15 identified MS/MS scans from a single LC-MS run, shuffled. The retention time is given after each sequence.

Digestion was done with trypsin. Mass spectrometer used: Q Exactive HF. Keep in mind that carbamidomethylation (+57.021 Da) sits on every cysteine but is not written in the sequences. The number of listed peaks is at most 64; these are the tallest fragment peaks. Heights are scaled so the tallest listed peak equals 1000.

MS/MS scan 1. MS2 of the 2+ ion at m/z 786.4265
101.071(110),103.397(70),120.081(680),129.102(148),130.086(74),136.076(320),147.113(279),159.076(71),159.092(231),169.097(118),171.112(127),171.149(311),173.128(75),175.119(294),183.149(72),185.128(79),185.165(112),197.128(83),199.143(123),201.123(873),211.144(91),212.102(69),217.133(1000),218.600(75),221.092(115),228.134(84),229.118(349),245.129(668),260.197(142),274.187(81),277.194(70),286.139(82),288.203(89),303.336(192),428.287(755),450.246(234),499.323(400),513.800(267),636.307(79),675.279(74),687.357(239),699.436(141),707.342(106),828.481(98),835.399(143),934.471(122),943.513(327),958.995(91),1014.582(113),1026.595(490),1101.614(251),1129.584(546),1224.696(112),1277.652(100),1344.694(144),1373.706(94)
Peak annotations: Imm-F (120.08), y1-H2O+ (129.10), y1-NH3+ (130.09), y1+ (147.11), Imm-W (159.09), a2+ (171.15), b2+ (199.14), y2+ (260.20), y4+ (428.29), y5+ (499.32), int PFWDE (675.28), y12++ (687.36), y7+ (699.44), y8+ (828.48), y9+ (943.51), y10+ (1129.58), y12+ (1373.71)
Putative peptide: VVPFWDESIAPAIK (0.99)
RT (min): 108.2

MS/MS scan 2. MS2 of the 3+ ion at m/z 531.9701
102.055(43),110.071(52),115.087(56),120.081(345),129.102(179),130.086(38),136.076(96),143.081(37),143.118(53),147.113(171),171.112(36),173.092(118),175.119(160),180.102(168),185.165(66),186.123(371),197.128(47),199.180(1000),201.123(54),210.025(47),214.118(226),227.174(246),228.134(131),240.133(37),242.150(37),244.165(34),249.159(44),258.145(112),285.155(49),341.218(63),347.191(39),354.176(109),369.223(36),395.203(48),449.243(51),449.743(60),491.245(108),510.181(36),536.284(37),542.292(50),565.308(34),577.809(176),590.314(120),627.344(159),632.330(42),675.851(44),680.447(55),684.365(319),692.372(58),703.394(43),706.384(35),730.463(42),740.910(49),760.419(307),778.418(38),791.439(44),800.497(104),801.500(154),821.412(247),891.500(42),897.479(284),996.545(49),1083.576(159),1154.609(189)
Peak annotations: Imm-E (102.06), Imm-H (110.07), y1-H2O+ (129.10), y1-NH3+ (130.09), int VA-CO (143.12), y1+ (147.11), int VA (171.11), int NV-CO (186.12), a2+ (199.18), int NV (214.12), b2+ (227.17), int IN (228.13), y2-H2O+ (258.15), int NVA (285.16), b3+ (341.22), y3+ (347.19), int ASVH (395.20), y9++ (449.24), y5+ (491.25), y11++ (542.29), y12++ (577.81), y6+ (590.31), y13++ (627.34), y14-NH3++ (675.85), y14++ (684.37), y7+ (703.39), y15++ (740.91), y8+ (760.42), b9+ (891.50), y9+ (897.48), y10+ (996.55), y11+ (1083.58), y12+ (1154.61)
Putative peptide: IINVASVHGLVGSAEK (0.99)
RT (min): 84.0

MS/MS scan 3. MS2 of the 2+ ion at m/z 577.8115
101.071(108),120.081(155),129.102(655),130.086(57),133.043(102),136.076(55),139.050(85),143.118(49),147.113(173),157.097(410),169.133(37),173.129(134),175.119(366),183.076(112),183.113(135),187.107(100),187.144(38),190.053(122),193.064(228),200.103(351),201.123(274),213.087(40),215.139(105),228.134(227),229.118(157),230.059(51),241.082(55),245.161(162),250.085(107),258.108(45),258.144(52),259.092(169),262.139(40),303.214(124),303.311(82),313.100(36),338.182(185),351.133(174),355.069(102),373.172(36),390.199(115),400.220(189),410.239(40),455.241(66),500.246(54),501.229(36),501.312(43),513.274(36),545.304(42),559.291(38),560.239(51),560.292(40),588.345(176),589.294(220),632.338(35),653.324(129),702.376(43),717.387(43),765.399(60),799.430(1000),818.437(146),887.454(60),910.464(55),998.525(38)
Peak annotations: Imm-Q (101.07), a2+ (129.10), y1-NH3+ (130.09), y1+ (147.11), b2+ (157.10), int AQ (200.10), b3+ (228.13), y2+ (262.14), b4-H2O+ (338.18), y3-NH3+ (373.17), y3+ (390.20), y7++ (400.22), int AQPL (410.24), y8-H2O++ (455.24), y4-H2O+ (500.25), y4-NH3+ (501.23), y5+ (589.29), int PLAQQD (653.32), y6+ (702.38), y7+ (799.43), y8-NH3+ (910.46), y9+ (998.53)
Putative peptide: GVAQPLAQQDK (0.99)
RT (min): 38.3

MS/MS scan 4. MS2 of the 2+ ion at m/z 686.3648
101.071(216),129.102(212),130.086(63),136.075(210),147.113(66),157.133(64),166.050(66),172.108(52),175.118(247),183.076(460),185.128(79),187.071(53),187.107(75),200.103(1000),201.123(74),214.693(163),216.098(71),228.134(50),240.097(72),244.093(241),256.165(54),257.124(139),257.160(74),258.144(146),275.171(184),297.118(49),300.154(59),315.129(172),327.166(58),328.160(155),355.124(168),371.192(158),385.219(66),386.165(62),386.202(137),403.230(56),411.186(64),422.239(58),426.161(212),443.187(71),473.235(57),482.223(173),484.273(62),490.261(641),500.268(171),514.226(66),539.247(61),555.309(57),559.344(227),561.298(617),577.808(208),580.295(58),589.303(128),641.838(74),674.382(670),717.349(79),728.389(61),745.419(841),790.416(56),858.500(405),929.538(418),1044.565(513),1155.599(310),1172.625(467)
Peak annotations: Imm-Q (101.07), y1-H2O+ (129.10), y1-NH3+ (130.09), y1+ (147.11), int AL-CO (157.13), a2+ (172.11), b2-NH3+ (183.08), int AL (185.13), int DA (187.07), b2+ (200.10), int SQ (216.10), int QD (244.09), int ALA (256.17), int QQ (257.12), y2-H2O+ (257.16), y2-NH3+ (258.14), y2+ (275.17), int DAL (300.15), int QDA (315.13), b3+ (328.16), int DALA (371.19), y3-H2O+ (385.22), y3-NH3+ (386.20), y3+ (403.23), b4-NH3+ (426.16), b4+ (443.19), y4-NH3+ (473.24), y4+ (490.26), b5+ (514.23), y5+ (561.30), y11-H2O++ (577.81), y12-H2O++ (641.84), y6+ (674.38), y7-NH3+ (728.39), y7+ (745.42), y8+ (858.50), y9+ (929.54), y10+ (1044.57), y11-NH3+ (1155.60), y11+ (1172.63)
Putative peptide: AQQDALALASQQK (0.99)
RT (min): 54.7

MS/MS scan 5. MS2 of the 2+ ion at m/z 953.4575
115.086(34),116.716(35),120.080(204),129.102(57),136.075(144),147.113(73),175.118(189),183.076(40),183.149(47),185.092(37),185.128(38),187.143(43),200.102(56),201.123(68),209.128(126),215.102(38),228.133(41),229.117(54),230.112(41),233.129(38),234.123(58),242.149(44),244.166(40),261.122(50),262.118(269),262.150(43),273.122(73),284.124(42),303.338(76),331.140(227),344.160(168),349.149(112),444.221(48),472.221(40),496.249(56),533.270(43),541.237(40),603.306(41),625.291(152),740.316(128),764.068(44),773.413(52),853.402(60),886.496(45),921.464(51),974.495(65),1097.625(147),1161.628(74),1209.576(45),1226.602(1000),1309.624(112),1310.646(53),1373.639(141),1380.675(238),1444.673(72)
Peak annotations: Imm-F (120.08), Imm-Y (136.08), y1+ (175.12), int LA (185.13), int SL (201.12), int ID (229.12), int PY-CO (233.13), a2+ (234.12), int PY (261.12), b2+ (262.12), b3-H2O+ (331.14), b3+ (349.15), b4-H2O+ (444.22), y4+ (496.25), b5+ (533.27), y5+ (625.29), y6+ (740.32), y7+ (853.40), y10-NH3+ (1209.58), y10+ (1226.60), y11+ (1373.64), y12-CH4SO+ (1380.68), y12+ (1444.67)
Putative peptide: NFSLAM(+15.99)PYLIDEGYTR (0.99)
RT (min): 102.7

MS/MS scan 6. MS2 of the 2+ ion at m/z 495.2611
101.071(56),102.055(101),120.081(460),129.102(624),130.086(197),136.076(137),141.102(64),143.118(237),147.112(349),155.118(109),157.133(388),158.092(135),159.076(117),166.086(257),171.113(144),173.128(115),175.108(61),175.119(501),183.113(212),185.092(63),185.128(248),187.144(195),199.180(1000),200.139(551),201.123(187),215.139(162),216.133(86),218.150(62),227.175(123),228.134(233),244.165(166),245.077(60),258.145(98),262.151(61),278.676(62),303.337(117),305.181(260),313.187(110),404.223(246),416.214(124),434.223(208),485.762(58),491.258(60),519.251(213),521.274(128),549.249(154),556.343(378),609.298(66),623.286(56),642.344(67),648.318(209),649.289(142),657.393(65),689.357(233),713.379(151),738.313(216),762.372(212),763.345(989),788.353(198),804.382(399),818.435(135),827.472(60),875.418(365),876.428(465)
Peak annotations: Imm-E (102.06), y1-H2O+ (129.10), y1-NH3+ (130.09), y1+ (147.11), a2+ (199.18), y2-H2O+ (200.14), y2-NH3+ (201.12), y2+ (218.15), b2+ (227.18), y3+ (305.18), y4-H2O+ (416.21), y4+ (434.22), y5+ (549.25), y6+ (648.32), y7+ (763.35), y8+ (876.43)
Putative peptide: IIDVDESAK (0.99)
Probable second peptide in the scan: IADGLDAASR (2+, m/z 494.76): y1+ (175.12), b2+ (185.13), y2+ (262.15), y4+ (404.22), y5+ (519.25), y7+ (689.36), y8+ (804.38), y9+ (875.42)
RT (min): 42.9

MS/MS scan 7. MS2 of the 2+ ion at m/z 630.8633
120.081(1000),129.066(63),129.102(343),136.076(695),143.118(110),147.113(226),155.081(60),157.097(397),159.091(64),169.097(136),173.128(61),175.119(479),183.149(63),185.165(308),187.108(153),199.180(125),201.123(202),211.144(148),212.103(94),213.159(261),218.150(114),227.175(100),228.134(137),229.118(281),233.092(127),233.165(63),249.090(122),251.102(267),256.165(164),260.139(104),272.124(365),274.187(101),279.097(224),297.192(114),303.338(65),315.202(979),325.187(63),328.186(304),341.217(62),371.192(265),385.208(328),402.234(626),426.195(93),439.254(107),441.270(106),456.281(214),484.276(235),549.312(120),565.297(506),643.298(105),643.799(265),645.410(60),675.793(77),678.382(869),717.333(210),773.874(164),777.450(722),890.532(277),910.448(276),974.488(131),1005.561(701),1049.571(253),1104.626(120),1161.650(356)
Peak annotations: a2+ (129.10), Imm-Y (136.08), y1+ (147.11), b2+ (157.10), int PA (169.10), int LV-CO (185.17), y2-NH3+ (201.12), int LV (213.16), y2+ (218.15), int DL (229.12), int YS-H2O (233.09), int YS (251.10), b3+ (256.17), int GVD (272.12), y3-H2O+ (297.19), y3+ (315.20), int VDL (328.19), b4+ (371.19), y4-NH3+ (385.21), y4+ (402.23), int DLVI (441.27), a5+ (456.28), b5+ (484.28), y5+ (565.30), y6+ (678.38), y7+ (777.45), y8+ (890.53), y9+ (1005.56), y10+ (1104.63), y11+ (1161.65)
Putative peptide: VGVDLVIYSPAK (0.99)
RT (min): 94.4

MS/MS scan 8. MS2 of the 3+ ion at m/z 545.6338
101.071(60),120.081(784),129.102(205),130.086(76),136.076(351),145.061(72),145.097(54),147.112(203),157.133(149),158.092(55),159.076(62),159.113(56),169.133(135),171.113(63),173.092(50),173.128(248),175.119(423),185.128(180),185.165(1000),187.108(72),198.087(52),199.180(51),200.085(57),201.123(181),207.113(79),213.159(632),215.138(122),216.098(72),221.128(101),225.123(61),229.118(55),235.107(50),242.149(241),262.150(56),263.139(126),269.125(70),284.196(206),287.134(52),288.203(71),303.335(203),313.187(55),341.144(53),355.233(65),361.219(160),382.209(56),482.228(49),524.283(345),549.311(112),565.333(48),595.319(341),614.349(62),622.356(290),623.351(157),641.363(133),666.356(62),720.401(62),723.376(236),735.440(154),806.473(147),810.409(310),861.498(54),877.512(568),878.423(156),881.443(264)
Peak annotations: Imm-Q (101.07), Imm-Y (136.08), y1-NH3+ (158.09), y1+ (175.12), int ASG-H2O (198.09), int ASG (216.10), b2-NH3+ (225.12), b2+ (242.15), y2+ (262.15), int AQS-H2O (269.13), int AQS (287.13), int QLA (313.19), b3+ (355.23), y3+ (361.22), y4+ (524.28), y5+ (595.32), b6-H2O+ (623.35), b6+ (641.36), y6+ (666.36), y7+ (723.38), y8+ (810.41), y9+ (881.44)
Putative peptide: LQLAQSLASGAAYVSR (0.99)
RT (min): 95.0

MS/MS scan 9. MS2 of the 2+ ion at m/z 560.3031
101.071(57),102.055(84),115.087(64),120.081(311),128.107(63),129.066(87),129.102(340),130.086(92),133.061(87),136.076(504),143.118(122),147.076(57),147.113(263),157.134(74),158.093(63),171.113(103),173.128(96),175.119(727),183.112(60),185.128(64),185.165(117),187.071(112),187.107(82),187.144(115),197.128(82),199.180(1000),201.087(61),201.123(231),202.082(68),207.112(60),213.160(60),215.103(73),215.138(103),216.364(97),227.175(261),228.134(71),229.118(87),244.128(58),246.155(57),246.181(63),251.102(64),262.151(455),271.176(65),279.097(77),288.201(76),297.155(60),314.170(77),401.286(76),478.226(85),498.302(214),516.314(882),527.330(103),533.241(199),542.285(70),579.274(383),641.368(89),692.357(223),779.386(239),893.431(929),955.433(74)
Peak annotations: y1-NH3+ (158.09), int SI-CO (173.13), y1+ (175.12), int SI-H2O (183.11), int IT-CO (187.14), int IT-H2O (197.13), a2+ (199.18), int SI (201.12), int NS (202.08), int IT (215.14), b2+ (227.18), int IN (228.13), y2+ (262.15), y4+ (478.23), y5+ (579.27), y6+ (692.36), y7+ (779.39), y8+ (893.43)
Putative peptide: LINSITTDSR (0.99)
RT (min): 48.6

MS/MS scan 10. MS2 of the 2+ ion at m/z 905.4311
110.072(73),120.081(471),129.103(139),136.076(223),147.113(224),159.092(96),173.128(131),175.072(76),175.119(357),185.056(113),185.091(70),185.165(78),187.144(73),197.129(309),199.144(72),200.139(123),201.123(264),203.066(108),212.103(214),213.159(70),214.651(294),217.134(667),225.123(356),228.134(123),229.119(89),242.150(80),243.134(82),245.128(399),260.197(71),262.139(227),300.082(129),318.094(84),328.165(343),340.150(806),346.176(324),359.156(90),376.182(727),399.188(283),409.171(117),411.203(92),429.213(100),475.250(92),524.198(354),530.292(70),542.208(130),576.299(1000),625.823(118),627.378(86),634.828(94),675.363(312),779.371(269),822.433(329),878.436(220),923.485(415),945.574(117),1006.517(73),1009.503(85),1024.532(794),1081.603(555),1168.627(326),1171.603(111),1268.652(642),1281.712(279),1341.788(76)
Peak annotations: Imm-F (120.08), y1-H2O+ (129.10), y1+ (147.11), int VT-CO (173.13), int DS-CO (175.07), int DS-H2O (185.06), a2+ (197.13), int VT (201.12), int DS (203.07), int PF-CO (217.13), b2+ (225.12), int LD (229.12), int PF (245.13), y2+ (262.14), int DSD-H2O (300.08), int DSD (318.09), int PFT-H2O (328.17), b3+ (340.15), int PFT (346.18), y3-NH3+ (359.16), y3+ (376.18), b4-H2O+ (409.17), y4+ (475.25), b5-H2O+ (524.20), b5+ (542.21), y5+ (576.30), y11-H2O++ (625.82), y11++ (634.83), y6+ (675.36), y7+ (822.43), y8+ (923.49), y9-H2O+ (1006.52), y9+ (1024.53), y10+ (1171.60), y11+ (1268.65)
Putative peptide: (-17.03)-QLDSDPFTTFVTVNDK (0.99)
RT (min): 112.2

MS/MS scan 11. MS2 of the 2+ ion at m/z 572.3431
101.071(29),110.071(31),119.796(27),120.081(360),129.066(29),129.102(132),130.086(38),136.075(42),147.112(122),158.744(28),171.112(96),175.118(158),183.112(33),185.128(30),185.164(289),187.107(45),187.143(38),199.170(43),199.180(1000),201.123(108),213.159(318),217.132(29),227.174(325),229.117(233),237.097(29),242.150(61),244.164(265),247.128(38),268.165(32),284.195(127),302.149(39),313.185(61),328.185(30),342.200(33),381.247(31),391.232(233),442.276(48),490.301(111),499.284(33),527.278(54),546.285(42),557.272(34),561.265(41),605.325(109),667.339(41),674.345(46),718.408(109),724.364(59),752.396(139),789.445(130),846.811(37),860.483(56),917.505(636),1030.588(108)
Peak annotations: int GA-CO (101.07), Imm-F (120.08), int GA (129.07), y1-H2O+ (129.10), y1-NH3+ (130.09), y1+ (147.11), int LG (171.11), int AI (185.13), a2+ (199.18), int ID-CO (201.12), b2+ (227.17), int ID (229.12), int LGA (242.15), y2+ (244.16), b3+ (284.20), int LGAA (313.19), int IDV (328.19), y3+ (391.23), y4+ (490.30), y5+ (605.33), y6+ (718.41), y7+ (789.45), y8+ (860.48), y9+ (917.51), y10+ (1030.59)
Putative peptide: LLGAAIDVFPK (0.99)
RT (min): 100.7

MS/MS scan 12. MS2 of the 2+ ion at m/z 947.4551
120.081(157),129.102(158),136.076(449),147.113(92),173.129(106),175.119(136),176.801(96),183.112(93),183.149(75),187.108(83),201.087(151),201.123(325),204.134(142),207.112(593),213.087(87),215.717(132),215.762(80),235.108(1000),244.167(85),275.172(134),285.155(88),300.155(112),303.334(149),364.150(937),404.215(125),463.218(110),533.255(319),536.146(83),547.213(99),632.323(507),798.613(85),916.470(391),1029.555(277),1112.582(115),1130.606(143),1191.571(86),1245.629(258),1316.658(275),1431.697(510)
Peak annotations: y1-H2O+ (129.10), Imm-Y (136.08), y1+ (147.11), y2-NH3+ (187.11), int AE (201.09), y2+ (204.13), a2+ (207.11), b2+ (235.11), y3+ (275.17), int NAV (285.16), int AEV (300.16), b3+ (364.15), y4+ (404.22), b4+ (463.22), y5+ (533.26), y6+ (632.32), y9+ (916.47), y10+ (1029.56), y11-H2O+ (1112.58), y11+ (1130.61), y12+ (1245.63), y13+ (1316.66), y14+ (1431.70)
Putative peptide: YAEVDADTINAVVEEAGK (0.99)
RT (min): 98.5

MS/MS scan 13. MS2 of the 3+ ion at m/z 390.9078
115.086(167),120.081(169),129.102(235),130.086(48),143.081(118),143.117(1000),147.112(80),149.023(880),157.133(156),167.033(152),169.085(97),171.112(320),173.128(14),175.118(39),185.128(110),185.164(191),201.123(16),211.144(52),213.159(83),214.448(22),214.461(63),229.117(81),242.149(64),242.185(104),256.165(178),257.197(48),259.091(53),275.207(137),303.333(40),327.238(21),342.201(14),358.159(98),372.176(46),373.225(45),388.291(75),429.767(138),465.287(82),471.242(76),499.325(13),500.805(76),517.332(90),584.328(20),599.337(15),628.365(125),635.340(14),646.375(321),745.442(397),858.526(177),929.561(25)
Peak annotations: int AA-CO (115.09), y1-H2O+ (129.10), y1-NH3+ (130.09), int AA (143.08), a2+ (143.12), y1+ (147.11), int AL-CO (157.13), b2+ (171.11), int AL (185.13), int LV-CO (185.16), int VE-CO (201.12), int LV (213.16), int VE (229.12), b3+ (242.15), int LK (242.19), int AAL (256.17), y2-H2O+ (257.20), int EE (259.09), y2+ (275.21), int LVE (342.20), int VEE (358.16), int EEL (372.18), y6++ (373.23), y3+ (388.29), y7++ (429.77), y8++ (465.29), int LVEE (471.24), y4-H2O+ (499.33), y9++ (500.81), y4+ (517.33), y5-H2O+ (628.37), y5+ (646.38), y6+ (745.44), y7+ (858.53), y8+ (929.56)
Putative peptide: AVAALVEELKK (0.99)
RT (min): 78.8

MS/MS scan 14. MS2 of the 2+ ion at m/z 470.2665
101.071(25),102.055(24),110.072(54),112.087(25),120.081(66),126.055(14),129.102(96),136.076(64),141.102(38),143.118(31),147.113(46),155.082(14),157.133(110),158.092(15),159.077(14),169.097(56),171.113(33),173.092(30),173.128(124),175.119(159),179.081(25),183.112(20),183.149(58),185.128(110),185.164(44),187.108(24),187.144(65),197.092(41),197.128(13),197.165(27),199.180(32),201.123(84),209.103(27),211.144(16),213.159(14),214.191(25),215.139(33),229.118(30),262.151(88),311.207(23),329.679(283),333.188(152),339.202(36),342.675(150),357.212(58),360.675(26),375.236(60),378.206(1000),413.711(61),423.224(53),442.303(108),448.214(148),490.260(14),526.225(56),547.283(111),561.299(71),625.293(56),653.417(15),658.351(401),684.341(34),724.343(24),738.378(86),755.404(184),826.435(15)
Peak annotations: Imm-R-NH3 (112.09), int AP-CO (141.10), a2+ (157.13), y1-NH3+ (158.09), int GT (159.08), int AP (169.10), y1+ (175.12), int PI-CO (183.15), b2+ (185.13), int ID-CO (201.12), int PI (211.14), int ID (229.12), y6++ (329.68), y3+ (333.19), y7++ (378.21), int PPID (423.22), y4+ (448.21), y5+ (561.30), y6+ (658.35), y7-NH3+ (738.38), y7+ (755.40), y8+ (826.44)
Putative peptide: IAPPIDGTR (0.99)
RT (min): 48.5

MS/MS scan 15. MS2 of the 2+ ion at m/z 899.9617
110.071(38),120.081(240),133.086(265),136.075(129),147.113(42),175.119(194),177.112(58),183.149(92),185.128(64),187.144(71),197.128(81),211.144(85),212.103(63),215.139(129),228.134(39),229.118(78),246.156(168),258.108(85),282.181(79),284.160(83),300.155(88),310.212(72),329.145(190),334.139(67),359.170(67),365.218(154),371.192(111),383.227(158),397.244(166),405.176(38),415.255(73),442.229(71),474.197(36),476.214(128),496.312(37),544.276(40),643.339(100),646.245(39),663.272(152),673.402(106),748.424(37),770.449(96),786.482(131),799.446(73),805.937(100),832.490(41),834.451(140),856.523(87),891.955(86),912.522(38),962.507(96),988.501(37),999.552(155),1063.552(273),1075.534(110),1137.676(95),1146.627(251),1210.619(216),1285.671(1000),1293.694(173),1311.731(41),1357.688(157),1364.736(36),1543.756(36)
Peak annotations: Imm-F (120.08), y1+ (175.12), int AID (300.16), int DAF (334.14), b4+ (371.19), b5+ (442.23), int TNLM(+15.99) (476.21), y7-CH4SO+ (770.45), y7+ (834.45), y8+ (962.51), y9-CH4SO+ (999.55), y9+ (1063.55), y10-CH4SO+ (1146.63), y10+ (1210.62), y11-CH4SO+ (1293.69), y11+ (1357.69), y12-CH4SO+ (1364.74), y13+ (1543.76)
Putative peptide: AAIDAFFTQTNLM(+15.99)ALR (0.99)
Probable second peptide in the scan: ITLSVPLSAIQSEVDAR (2+, m/z 900.00): b2+ (215.14), y2+ (246.16), b4+ (415.26), y9+ (988.50), y10+ (1075.53), y12+ (1285.67)
RT (min): 108.3